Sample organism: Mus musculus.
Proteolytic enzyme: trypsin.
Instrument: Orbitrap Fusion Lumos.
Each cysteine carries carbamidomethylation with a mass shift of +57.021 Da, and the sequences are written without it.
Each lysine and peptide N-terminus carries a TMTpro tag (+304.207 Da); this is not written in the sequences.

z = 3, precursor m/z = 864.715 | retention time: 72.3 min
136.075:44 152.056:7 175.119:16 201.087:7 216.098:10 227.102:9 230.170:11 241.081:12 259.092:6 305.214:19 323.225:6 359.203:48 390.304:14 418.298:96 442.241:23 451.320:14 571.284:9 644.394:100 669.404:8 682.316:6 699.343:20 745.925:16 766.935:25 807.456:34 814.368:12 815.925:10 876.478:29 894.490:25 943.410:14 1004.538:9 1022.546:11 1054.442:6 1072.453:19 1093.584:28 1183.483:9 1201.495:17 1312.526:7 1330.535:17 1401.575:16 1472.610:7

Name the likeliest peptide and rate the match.
1) LPEYSQAAEEEEDQET(ph)PSR [98%]

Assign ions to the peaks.
136.08 is Imm-Y; 175.12 is y1+; 201.09 is int AE; 216.10 is int SQ; 227.10 is int PE; 241.08 is int EE-H2O; 259.09 is int EE; 305.21 is tag ion; 359.20 is y3+; 390.30 is a1+; 418.30 is b1+; 442.24 is y4-H3PO4+; 571.28 is y5-H3PO4+; 644.39 is b3+; 699.34 is y6-H3PO4+; 807.46 is b4+; 814.37 is y7-H3PO4+; 876.48 is b5-H2O+; 894.49 is b5+; 943.41 is y8-H3PO4+; 1004.54 is b6-H2O+; 1022.55 is b6+; 1072.45 is y9-H3PO4+; 1093.58 is b7+; 1201.50 is y10-H3PO4+; 1330.54 is y11-H3PO4+; 1401.58 is y12-H3PO4+; 1472.61 is y13-H3PO4+

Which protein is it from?
MKIAA0670 protein (Acin1, Q80TU6), residues 178 to 196.

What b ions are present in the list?
b1, b3, b4, b5, b6 and b7.